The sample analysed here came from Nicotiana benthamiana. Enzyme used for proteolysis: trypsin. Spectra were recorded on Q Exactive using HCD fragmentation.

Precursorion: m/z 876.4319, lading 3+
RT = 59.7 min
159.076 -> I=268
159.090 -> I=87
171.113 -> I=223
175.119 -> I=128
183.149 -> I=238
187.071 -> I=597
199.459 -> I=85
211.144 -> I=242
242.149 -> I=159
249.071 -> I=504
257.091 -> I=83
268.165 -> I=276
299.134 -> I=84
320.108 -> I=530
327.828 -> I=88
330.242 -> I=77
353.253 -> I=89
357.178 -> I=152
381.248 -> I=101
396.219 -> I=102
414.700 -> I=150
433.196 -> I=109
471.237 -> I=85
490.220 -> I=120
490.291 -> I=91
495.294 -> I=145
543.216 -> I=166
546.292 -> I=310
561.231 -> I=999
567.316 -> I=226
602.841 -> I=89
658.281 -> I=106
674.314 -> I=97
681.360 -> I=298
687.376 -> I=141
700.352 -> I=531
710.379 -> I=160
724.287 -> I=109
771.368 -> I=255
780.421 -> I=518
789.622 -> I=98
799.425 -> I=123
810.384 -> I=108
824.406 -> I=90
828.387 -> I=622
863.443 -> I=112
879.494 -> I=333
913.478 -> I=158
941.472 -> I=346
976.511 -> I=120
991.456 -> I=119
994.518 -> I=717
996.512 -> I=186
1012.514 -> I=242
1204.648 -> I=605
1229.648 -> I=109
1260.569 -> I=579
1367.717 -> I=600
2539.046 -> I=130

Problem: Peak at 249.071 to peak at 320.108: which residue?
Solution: A difference of 71.037 is observed; it matches alanine (A), residue mass 71.037.

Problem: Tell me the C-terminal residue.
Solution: Aspartate, D.

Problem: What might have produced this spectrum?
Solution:
#1 VAGGPLGEVVDPLYPGGSFDPLGLADD | almost certain, 99%

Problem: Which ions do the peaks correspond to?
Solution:
- 159.076: int. GE-28
- 171.113: b2
- 183.149: int. PL-28
- 187.071: int. GE
- 211.144: int. PL
- 242.149: int. GLA
- 249.071: y2
- 268.165: int. GPL
- 299.134: int. PGGS
- 320.108: y3
- 357.178: int. GLAD
- 381.248: int. PLGL
- 433.196: y4
- 490.220: y5
- 495.294: b6
- 561.231: int. PGGSFD
- 567.316: int. PLGLAD
- 681.360: b8
- 700.352: y7
- 780.421: b9
- 879.494: b10
- 976.511: b11-18
- 994.518: b11
- 1204.648: b13
- 1260.569: y13
- 1367.717: b14

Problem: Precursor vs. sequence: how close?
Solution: Using the theoretical m/z of 876.4340, one obtains an error of -2.4 ppm.